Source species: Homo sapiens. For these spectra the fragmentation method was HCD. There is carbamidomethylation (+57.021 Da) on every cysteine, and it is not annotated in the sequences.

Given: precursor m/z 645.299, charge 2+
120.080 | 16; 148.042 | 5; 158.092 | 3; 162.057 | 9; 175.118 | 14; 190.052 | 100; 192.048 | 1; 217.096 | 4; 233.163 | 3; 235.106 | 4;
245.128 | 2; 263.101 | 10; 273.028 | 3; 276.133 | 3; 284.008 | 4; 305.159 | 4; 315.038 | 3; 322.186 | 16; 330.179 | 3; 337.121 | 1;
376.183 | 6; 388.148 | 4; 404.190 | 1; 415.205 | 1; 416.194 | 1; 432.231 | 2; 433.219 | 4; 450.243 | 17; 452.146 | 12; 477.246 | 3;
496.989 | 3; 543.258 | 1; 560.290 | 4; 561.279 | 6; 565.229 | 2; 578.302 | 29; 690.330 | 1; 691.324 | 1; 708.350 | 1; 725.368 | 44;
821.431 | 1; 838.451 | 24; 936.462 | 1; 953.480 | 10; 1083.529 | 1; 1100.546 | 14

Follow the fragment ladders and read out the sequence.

Precursor record: m/z 645.299 | charge 2+ | neutral mass 1288.583 Da.

Start at 19.018 (water plus a proton) and follow the y series from the C-terminus:
y1 175.118: +156.100 = R
y2 322.186: +147.068 = F
y3 450.243: +128.057 = Q
y4 578.302: +128.059 = Q
y5 725.368: +147.066 = F
y6 838.451: +113.083 = L/I
y7 953.480: +115.029 = D
y8 1100.546: +147.066 = F
Intact peptide (MH+) less the final y ion: 189.04 = M(+15.99) with the terminal +42.01

b ions read from the N-terminal end; the starting point is a proton (1.007):
b1 190.052: +189.045 = M(+15.99) with the terminal +42.01
b2 337.121: +147.069 = F
b3 452.146: +115.025 = D
b4 565.229: +113.083 = L/I

matched_peptide = [Acetyl]-M[Oxidation]FDLFQQFR; calculated_mass = 1288.591 Da. Note that the steps do not separate L from I.

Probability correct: 0.99
Explained peaks: 190.05 b1; 725.37 y5; 578.30 y4; 838.45 y6; 450.24 y3; 322.19 y2; 120.08 immonium F; 175.12 y1; 1100.55 y8; 452.15 b3; 263.10 int FD; 953.48 y7; 162.06 a1; 376.18 int FDL; 561.28 y4-17; 235.11 int FD-28; 433.22 y3-17; 388.15 b3-64; 560.29 y4-18; 305.16 y2-17; 276.13 int FQ; 158.09 y1-17; 477.25 y7(2+); 565.23 b4; 432.23 y3-18; 404.19 int FQQ; 821.43 y6-17; 337.12 b2; 1083.53 y8-17